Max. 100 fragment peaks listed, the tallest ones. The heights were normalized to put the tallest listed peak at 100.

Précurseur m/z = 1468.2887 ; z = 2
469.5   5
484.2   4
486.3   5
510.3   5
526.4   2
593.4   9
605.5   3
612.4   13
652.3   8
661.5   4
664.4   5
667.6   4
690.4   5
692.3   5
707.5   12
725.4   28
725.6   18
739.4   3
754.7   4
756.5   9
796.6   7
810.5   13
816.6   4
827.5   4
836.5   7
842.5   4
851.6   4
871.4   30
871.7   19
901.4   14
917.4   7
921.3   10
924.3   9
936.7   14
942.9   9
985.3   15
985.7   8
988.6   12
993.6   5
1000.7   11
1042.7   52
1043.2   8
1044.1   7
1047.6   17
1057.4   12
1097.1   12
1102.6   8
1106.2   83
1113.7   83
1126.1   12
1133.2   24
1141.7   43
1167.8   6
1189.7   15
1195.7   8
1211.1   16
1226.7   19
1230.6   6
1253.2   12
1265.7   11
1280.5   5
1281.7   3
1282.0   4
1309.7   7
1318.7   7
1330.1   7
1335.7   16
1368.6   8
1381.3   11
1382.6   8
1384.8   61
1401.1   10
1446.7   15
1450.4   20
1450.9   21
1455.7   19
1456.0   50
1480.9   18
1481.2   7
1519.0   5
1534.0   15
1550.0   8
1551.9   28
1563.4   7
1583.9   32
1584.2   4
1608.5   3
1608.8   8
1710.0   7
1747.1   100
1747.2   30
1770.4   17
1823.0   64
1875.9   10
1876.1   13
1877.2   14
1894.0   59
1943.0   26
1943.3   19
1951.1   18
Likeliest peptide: AILDQLAPNGPVYQAGTLAGNPLAMAAGLK
Posterior probability: 99%
Error: -0.3 ppm
Intensity explained: 60%
Cleavages seen: 15 of 29
Interpreted peaks: y7 = 661.5 | y9 = 871.4 | y10 = 985.7 | y11 = 1042.7 | y12 = 1113.7 | y13 = 1226.7 | y15 = 1384.8 | y16 = 1456.0 | y17 = 1583.9 | y18 = 1747.1 | y20 = 1943.0 | y21²⁺ = 1000.7 | y23²⁺ = 1106.2 | y24²⁺ = 1141.7 | b7 = 725.4 | b9 = 936.7 | b10 = 993.6 | b12 = 1189.7 | b14 = 1480.9 | b15 = 1551.9 | b16 = 1608.8 | b17 = 1710.0 | b18 = 1823.0 | b19 = 1894.0 | b20 = 1951.1 | y8-H2O = 756.5 | y14-H2O = 1309.7 | b7-H2O = 707.5 | b13-NH3 = 1335.7 | b15-H2O = 1534.0 | b19-H2O = 1876.1 | b19-H2O+i = 1877.2

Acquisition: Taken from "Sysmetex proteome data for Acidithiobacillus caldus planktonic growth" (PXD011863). The sample material stems from Acidithiobacillus caldus. Part of a biomining project studying planktonic and mineral-attached (biofilm) cells of acidophilic bacteria during chalcopyrite bioleaching, alone or in combinations and inoculation orders. This dataset holds proteomes of planktonic Acidithiobacillus caldus cells. Sample conditions: material: planktonic cells. Protease used: trypsin. Measurements were performed with LTQ Orbitrap Elite as the instrument. Fragment masses are of low resolution, good to about 0.5 m/z.